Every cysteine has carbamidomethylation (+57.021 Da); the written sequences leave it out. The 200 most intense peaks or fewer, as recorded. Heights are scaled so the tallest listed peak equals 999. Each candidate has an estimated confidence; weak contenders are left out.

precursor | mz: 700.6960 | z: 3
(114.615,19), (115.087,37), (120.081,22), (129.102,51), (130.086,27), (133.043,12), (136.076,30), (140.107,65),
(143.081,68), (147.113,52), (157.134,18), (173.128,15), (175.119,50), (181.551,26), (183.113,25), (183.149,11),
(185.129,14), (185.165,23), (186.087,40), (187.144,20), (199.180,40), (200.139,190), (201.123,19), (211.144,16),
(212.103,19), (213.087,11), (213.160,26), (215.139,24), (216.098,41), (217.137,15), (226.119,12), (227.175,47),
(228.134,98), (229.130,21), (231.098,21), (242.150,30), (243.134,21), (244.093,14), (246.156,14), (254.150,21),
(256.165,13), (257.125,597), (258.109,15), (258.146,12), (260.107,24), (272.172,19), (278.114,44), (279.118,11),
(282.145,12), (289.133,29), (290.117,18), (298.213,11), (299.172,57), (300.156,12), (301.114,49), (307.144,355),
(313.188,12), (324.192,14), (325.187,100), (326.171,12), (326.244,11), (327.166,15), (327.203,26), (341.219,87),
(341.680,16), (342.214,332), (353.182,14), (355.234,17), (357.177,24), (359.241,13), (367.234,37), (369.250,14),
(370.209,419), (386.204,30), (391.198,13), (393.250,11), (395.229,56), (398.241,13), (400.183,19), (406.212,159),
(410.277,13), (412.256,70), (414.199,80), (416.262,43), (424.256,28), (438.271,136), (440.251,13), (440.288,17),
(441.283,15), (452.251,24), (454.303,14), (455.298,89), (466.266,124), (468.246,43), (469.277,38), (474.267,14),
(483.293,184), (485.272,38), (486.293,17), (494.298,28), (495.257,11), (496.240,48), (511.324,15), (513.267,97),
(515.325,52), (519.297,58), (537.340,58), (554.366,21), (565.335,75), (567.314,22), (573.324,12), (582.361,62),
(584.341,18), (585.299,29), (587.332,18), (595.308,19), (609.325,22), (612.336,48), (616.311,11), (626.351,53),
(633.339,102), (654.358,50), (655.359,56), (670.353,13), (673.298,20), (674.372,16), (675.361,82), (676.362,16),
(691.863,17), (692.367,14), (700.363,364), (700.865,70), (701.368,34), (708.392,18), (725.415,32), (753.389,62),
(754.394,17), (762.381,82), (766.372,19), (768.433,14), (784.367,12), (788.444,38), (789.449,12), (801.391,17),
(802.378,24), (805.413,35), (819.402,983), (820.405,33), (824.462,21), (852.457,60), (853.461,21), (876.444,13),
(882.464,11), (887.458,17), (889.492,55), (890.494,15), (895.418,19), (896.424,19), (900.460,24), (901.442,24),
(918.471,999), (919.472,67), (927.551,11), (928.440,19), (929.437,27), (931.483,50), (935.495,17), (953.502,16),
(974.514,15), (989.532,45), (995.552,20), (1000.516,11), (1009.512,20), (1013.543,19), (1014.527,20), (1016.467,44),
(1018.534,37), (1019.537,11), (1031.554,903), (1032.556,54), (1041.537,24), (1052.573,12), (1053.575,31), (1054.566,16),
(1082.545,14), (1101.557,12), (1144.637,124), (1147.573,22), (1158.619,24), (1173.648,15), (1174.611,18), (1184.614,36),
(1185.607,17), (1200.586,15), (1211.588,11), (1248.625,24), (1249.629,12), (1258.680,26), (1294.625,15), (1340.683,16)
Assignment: IRGEEPAVTEETLCVGLAR
Confidence in the match: 90%
Alternatives: none
Formula: C88H150N26O31S | Calculated monoisotopic mass: 2099.0681 Da | Mass error: -0.9 ppm | Intensity explained: 11% | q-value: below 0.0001 | Observed mass: 2099.066 Da
Fragment annotation: imm(C(cam)) 133.043, y1 175.119, y2-NH3 229.130, y2 246.156, b6++ 341.680, y3-NH3 342.214, y3 359.241, y4 416.262, b9-H2O++ 468.246, y5 515.325, b5 585.299, y6 675.361, y6 isotope 676.362, b7 753.389, b7 isotope 754.394, b14-H2O++ 784.367, y7 788.444, y7 isotope 789.449, a8 824.462, b8 852.457, b8 isotope 853.461, y8 889.492, y8 isotope 890.494, b9-H2O 935.495, b9 953.502, y9-H2O 1000.516, y9 1018.534, y9 isotope 1019.537, b10 1082.545, y10 1147.573, b11 1211.588, y11 1248.625, y11 isotope 1249.629, b12-H2O 1294.625
Likely co-fragmented peptide: AANILVGENLVCK/2 at m/z 700.88, with b2 143.081, y1 147.113, b3 257.125, y2 307.144, b4 370.209, y3 406.212, b5 483.293, y4 519.297, b6 582.361, y5 633.339, y6 762.381, y7 819.402, b9 882.464, y8 918.471, b10 995.552, y9 1031.554, y10 1144.637, y11 1258.680

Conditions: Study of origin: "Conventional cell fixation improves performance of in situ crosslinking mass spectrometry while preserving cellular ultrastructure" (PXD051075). Species in the dataset: Escherichia coli and Homo sapiens. Sample details: strain: A549; material: cells; treatment: no fixation; dose: 1 mM labeling reagent; time: 30 min labeling; medium: Ham's F-12K with 10% FBS. Protein cleavage by trypsin. The measurements used Orbitrap Eclipse as the mass spectrometer and HCD for fragmentation.